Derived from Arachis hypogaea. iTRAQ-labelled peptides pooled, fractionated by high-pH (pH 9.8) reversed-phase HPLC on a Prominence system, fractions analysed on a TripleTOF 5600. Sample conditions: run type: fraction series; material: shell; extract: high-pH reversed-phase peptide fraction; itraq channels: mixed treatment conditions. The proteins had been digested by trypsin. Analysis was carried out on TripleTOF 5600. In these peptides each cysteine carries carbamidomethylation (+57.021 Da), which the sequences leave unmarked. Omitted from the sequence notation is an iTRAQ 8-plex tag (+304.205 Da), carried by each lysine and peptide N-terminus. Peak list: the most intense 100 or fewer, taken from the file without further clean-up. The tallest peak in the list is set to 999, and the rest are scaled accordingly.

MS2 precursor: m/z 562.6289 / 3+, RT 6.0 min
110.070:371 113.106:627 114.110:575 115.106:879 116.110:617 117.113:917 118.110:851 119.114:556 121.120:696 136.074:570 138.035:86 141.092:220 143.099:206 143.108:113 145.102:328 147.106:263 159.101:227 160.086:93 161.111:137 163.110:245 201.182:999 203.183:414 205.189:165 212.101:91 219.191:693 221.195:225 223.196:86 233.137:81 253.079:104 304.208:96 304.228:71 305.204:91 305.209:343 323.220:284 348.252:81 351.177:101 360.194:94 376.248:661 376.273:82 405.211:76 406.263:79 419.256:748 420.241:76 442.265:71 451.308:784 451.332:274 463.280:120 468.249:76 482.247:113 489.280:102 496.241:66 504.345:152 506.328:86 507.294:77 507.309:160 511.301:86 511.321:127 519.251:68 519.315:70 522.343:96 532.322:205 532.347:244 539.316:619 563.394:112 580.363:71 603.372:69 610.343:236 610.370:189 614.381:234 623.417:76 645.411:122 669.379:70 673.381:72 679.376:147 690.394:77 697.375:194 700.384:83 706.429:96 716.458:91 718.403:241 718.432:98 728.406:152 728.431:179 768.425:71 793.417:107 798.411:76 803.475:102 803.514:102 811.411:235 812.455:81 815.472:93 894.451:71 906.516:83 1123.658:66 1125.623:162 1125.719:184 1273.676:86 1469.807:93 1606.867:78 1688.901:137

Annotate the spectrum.
m/z 451.31: y_1 +K
m/z 614.38: y_2 +Y
m/z 728.43: y_4 +GG
m/z 376.25: b_1 +A
m/z 539.32: b_2 +Y
m/z 610.34: b_3 +A
m/z 697.38: b_4 +S
m/z 811.41: b_5 +N
m/z 679.38: b_4-H2O
m/z 793.42: b_5-H2O
m/z 894.45: b_6-CH4SO
m/z 348.25: a_1
m/z 511.32: a_2
m/z 669.38: a_4
m/z 136.07: Y immonium
m/z 305.21: cleaved tag
m/z 113.11: reporter
m/z 114.11: reporter
m/z 115.11: reporter
m/z 116.11: reporter
m/z 117.11: reporter
m/z 118.11: reporter
m/z 119.11: reporter
m/z 121.12: reporter

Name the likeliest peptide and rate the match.
AYASNM[+15.9949]GGYK
Confidence in the match: almost certain

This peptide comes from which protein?
Glucose-1-phosphate adenylyltransferase (Ahy_B07g088868, A0A444YFQ5), residues 158 to 167; number of other genes with the same peptide: 1.

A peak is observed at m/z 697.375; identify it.
m/z 697.375 corresponds to b_4, i.e. the first 4 residues (AYAS), charge 1+.

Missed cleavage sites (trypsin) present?
No missed cleavages.

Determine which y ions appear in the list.
y1, y2 and y4.